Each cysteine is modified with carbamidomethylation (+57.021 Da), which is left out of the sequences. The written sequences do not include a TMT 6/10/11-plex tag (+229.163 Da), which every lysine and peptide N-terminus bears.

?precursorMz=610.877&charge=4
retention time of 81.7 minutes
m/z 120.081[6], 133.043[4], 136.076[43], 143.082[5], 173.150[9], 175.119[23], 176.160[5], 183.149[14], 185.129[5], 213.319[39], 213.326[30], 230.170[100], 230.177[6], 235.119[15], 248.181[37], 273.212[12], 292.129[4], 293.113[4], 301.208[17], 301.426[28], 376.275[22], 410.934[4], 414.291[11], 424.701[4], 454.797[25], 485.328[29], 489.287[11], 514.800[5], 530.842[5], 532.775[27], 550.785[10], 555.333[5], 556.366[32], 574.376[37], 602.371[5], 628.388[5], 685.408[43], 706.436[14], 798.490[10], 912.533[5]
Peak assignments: {"230.170": "intact tag", "273.212": "a1", "301.208": "b1", "376.275": "y1", "414.291": "b2", "485.328": "b3", "530.842": "y5++", "556.366": "b4", "574.376": "y3", "685.408": "b5", "798.490": "b6", "912.533": "b7"}
Rank 1: ALAAELNQLRAKEPTK
Confidence: 99%
Elemental formula: C100[13C]12H193N26[15N]3O30
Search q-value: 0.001
From protein: Glial fibrillary acidic protein (Gfap, P03995)
Species: Mus musculus
Observed mass: 2439.479 Da

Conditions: The biological source of the sample is Mus musculus. Sample details: run type: fraction series; material: hippocampus; time: 12 months of age; extract: RIPA-insoluble fraction (8 M urea, 2% SDS); tmt mix: wild type and N40K transgenic; fraction: 25. Protease used: trypsin. Peptides were fragmented with HCD and the spectra were recorded on Q Exactive HF.